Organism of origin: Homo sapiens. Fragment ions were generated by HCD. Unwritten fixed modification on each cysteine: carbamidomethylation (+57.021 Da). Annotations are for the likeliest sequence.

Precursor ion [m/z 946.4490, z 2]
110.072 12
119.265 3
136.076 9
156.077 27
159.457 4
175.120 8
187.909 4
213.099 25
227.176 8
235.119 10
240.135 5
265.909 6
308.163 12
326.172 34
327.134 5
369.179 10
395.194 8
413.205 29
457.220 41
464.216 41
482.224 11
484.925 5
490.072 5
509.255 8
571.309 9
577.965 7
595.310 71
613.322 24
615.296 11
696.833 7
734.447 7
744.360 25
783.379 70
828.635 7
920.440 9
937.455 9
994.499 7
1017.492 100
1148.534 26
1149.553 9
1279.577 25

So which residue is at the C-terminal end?
Histidine, written H.

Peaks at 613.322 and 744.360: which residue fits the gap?
Taking the difference yields 131.038, in agreement with methionine (M), residue mass 131.040.

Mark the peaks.
156.077 -> y1 +H | 213.099 -> y2 +G | 457.220 -> y4 +PF | 615.296 -> y6 +SA | 783.379 -> y8 +PA | 920.440 -> y9 +H | 1017.492 -> y10 +P | 509.255 -> y10 2+ | 1148.534 -> y11 +M | 1279.577 -> y12 +M | 696.833 -> y13 2+ +I | 326.172 -> b3 +[Gln->pyro-Glu]-QTL | 413.205 -> b4 +S | 613.322 -> b6 +SI | 744.360 -> b7 +M | 308.163 -> b3-H2O | 395.194 -> b4-H2O | 482.224 -> b5-H2O | 595.310 -> b6-H2O | 235.119 -> int(PH) | 110.072 -> immonium H

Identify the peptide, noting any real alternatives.
[Gln->pyro-Glu]-QTLSSIMMPHPASAPFGH
Estimated probability: 99%

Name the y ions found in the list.
y1, y2, y4, y6, y8, y9, y10, y11, y12 and y13.

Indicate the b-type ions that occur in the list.
b3, b4, b6 and b7.

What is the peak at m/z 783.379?
The signal at m/z 783.379 is annotated y8: the last 8 residues (PASAPFGH), charge 1+.